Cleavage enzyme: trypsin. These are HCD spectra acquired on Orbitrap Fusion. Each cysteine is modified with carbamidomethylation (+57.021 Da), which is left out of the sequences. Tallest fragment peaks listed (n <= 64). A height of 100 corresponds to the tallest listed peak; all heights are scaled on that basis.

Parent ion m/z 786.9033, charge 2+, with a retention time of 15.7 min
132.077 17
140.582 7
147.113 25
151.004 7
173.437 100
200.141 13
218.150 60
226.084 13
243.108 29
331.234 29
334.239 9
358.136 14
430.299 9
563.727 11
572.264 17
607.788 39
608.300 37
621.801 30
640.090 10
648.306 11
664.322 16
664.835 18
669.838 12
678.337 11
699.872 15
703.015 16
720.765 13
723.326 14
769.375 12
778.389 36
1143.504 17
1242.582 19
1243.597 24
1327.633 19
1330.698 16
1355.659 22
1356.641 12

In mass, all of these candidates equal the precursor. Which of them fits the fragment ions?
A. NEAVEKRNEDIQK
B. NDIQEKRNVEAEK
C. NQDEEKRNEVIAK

C, NQDEEKRNEVIAK. b and y ions matched: 1 for A, 1 for B and 13 for C.

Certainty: confident
What each peak is: y1+ +K 147.113; y2+ +A 218.150; y3+ +I 331.234; y4+ +V 430.299; y11+ 1330.698; b2+ +NQ 243.108; b3+ +D 358.136; b9+ 1143.504; b9++ 572.264; b10+ +V 1242.582; b10++ 621.801; b11+ +I 1355.659; b11++ 678.337; y2-H2O+ 200.141; b2-NH3+ 226.084; parent-NH3++ 778.389